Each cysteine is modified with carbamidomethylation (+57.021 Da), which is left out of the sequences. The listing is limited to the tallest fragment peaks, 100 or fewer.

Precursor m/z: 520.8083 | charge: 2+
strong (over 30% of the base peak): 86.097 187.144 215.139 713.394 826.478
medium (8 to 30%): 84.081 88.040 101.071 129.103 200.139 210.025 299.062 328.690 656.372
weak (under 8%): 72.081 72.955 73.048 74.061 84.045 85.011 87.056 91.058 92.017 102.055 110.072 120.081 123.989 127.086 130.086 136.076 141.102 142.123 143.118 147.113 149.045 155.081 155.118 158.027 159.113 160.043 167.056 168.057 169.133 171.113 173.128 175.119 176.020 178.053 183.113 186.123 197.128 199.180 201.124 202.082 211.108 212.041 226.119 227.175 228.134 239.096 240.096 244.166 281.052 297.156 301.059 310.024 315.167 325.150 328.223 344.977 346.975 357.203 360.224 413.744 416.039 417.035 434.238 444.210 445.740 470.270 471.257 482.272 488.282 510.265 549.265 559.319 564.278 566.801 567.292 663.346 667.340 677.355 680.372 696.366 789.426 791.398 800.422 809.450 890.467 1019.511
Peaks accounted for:
* 147.113 = y(1)
* 360.224 = y(3)
* 488.282 = y(4)
* 559.319 = y(5)
* 656.372 = y(6)
* 328.690 = y(6)++
* 713.394 = y(7)
* 357.203 = y(7)++
* 826.478 = y(8)
* 413.744 = y(8)++
* 215.139 = b(2)
* 328.223 = b(3)
* 129.103 = y(1)-H2O
* 130.086 = y(1)-NH3
* 470.270 = y(4)-H2O
* 471.257 = y(4)-NH3
* 696.366 = y(7)-NH3
* 809.450 = y(8)-NH3
* 197.128 = b(2)-H2O
* 74.061 = a(1)
* 187.144 = a(2)
* 127.086 = int(GP-CO)
* 143.118 = int(LG-CO)
* 155.081 = int(GP)
* 171.113 = int(LG)
* 199.180 = int(IL-CO)
* 226.119 = int(GPA)
* 227.175 = int(IL)
* 297.156 = int(PAQ)
* 510.265 = int(PAQNV)
* 72.081 = imm(V)
* 84.045 = imm(Q-NH3)
* 84.081 = imm(K-NH3)
* 86.097 = imm(L/I)
* 87.056 = imm(N)
* 101.071 = imm(Q)
Leading candidate: TILGPAQNVK (99%)
Mods: none; Mass error: -0.5 ppm; Intensity explained: 62%; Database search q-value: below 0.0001; Observed mass: 1039.602 Da

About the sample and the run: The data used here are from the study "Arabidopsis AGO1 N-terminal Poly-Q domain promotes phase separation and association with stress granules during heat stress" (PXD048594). The analysed material came from Arabidopsis thaliana. Sample details: material: seedlings, GFP immunoprecipitate. Proteolysis: trypsin. Instrument = Q Exactive Plus.